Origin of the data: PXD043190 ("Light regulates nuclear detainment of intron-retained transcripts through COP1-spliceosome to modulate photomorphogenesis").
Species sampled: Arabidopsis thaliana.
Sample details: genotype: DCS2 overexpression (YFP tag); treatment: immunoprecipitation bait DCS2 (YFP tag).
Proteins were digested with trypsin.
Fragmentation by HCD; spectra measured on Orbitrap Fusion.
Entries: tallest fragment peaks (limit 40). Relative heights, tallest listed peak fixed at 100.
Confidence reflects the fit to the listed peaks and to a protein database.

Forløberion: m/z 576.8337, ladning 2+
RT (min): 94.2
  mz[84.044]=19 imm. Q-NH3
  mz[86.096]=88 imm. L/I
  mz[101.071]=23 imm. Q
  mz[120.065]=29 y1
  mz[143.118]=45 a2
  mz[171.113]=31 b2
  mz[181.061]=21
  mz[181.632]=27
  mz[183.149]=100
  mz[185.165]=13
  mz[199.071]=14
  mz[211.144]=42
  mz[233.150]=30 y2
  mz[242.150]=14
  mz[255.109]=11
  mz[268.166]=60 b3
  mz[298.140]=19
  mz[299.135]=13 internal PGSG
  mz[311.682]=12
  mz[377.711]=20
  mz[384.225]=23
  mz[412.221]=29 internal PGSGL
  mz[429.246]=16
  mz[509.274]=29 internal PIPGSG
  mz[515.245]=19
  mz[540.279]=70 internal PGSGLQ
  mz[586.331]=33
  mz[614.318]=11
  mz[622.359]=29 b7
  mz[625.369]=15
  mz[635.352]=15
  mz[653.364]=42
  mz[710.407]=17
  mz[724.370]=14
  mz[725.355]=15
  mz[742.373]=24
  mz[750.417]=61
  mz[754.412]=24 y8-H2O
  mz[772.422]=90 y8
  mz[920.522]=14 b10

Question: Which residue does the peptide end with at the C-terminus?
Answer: T, that is, threonine.

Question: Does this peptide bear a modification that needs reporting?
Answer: No modifications to list.

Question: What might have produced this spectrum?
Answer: AVPIPGSGLQLT
Posterior probability: 0.99
Next best: nothing close

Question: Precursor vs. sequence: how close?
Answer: The computed m/z is 576.8348; the error is therefore -1.9 ppm.

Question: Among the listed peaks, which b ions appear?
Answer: b2, b3, b7 and b10.